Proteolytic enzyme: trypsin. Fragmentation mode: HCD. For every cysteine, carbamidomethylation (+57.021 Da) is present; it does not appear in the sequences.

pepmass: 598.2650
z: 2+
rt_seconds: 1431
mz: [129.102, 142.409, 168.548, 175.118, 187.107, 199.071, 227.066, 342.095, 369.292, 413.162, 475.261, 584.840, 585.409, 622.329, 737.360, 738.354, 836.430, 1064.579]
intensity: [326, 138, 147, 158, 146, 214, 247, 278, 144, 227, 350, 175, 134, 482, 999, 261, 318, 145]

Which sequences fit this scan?
  EDDVDFSNVR	secure, 99%

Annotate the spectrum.
175.118: y1, 227.066: b2-H2O, 342.095: b3-H2O, 475.261: y4, 622.329: y5, 737.360: y6, 836.430: y7

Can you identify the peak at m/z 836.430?
mz=836.430; ion=y7; description=the last 7 residues (VDFSNVR), charge 1+